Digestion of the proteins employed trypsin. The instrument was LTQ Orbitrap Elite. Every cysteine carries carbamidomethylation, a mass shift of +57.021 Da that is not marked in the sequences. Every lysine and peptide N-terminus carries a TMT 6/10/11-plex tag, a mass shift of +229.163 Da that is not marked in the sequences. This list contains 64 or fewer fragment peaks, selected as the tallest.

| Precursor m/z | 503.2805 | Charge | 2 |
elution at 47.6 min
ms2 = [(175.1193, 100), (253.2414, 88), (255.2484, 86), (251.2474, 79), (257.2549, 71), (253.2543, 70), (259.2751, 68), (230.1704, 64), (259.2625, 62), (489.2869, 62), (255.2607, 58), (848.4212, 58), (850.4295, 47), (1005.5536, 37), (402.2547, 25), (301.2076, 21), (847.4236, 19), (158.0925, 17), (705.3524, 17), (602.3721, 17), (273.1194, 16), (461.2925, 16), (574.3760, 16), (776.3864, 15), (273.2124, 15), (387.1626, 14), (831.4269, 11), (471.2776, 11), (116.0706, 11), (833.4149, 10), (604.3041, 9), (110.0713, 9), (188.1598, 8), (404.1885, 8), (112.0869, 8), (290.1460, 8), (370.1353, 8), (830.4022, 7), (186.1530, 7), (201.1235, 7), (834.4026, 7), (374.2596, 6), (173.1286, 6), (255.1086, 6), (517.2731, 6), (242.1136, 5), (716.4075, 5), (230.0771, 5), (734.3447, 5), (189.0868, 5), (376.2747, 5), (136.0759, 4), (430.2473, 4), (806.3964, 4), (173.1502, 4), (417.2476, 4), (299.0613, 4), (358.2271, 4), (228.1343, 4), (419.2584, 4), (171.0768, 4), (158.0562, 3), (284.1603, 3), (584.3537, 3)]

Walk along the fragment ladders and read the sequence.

Precursor m/z = 503.2805, charge = 2+, neutral mass = 1004.546 Da.

y fragments, read from the C-terminus, starting with one water and one proton (19.018):
y1 175.1193: +156.1015 = R
y2 290.1460: +115.0267 = D
y3 404.1885: +114.0425 = N
y4 517.2731: +113.0846 = L/I
y5 604.3041: +87.0310 = S
y6 705.3524: +101.0483 = T
Gap from the last y ion to MH+: 300.20 = A with the terminal +229.16

b series, N-terminal end first, starting from the mass of a proton (1.007):
b1 301.2076: +300.2003 = A with the terminal +229.16
b2 402.2547: +101.0471 = T
b3 489.2869: +87.0322 = S
b4 602.3721: +113.0852 = L/I
b5 716.4075: +114.0354 = N
Delta (MH+ - H2O - last b): 271.14 = possibly D + R

Assigned peptide ATSLNDR, theoretical mass 1004.545 Da. Telling L from I takes more than these masses.

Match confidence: 0.99
Interpreted peaks:
175.1193,y1 +R
290.1460,y2 +D
404.1885,y3 +N
517.2731,y4 +L
604.3041,y5 +S
705.3524,y6 +T
301.2076,b1 +A
402.2547,b2 +T
489.2869,b3 +S
602.3721,b4 +L
716.4075,b5 +N
158.0925,y1-NH3
273.1194,y2-NH3
387.1626,y3-NH3
471.2776,b3-H2O
273.2124,a1
374.2596,a2
461.2925,a3
574.3760,a4
1005.5536,prec
112.0869,Imm-R-NH3
230.1704,intact tag